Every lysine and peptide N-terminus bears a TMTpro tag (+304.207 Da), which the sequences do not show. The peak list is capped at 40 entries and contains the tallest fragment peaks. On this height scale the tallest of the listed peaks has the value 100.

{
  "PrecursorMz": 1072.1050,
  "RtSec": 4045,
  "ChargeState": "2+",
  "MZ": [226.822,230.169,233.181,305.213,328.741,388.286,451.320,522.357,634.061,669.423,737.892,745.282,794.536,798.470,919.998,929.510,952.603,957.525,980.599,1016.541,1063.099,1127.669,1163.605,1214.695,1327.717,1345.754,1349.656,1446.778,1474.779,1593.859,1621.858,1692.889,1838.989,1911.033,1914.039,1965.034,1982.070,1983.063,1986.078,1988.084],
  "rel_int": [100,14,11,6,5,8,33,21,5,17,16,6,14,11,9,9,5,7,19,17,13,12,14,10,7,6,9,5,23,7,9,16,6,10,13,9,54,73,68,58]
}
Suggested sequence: GKGEFSMEFAK (almost certain, 99%)
PTMs: only the fixed ones; Theoretical neutral mass: 2142.1965 Da; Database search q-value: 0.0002; Source protein: Elongation factor G 2 (fusA2, Q6MP77); Organism: Bdellovibrio bacteriovorus
Explained peaks: 451.320 y1, 1474.779 b8, 522.357 y2, 980.599 b4, 1016.541 y6, 669.423 y3, 737.892 b8^2, 1692.889 b10, 794.536 b2, 1163.605 y7, 1063.099 precursor-H2O^2, 1127.669 b5, 798.470 y4, 1214.695 b6, 1349.656 y9, 1621.858 b9, 929.510 y5, 1593.859 a9, 1327.717 b7-H2O, 1345.754 b7, 305.213 whole tag, 952.603 a4

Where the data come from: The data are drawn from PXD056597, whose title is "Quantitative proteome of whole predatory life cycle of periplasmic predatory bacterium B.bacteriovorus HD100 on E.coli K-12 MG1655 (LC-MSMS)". The sample was taken from Bdellovibrio bacteriovorus HD100. Sample details: strain: HD100 and K-12 MG1655; material: cell pellet; genotype: wild type; medium: Ca/HEPES buffer. The proteins had been digested by trypsin. Acquired on Orbitrap Fusion Lumos.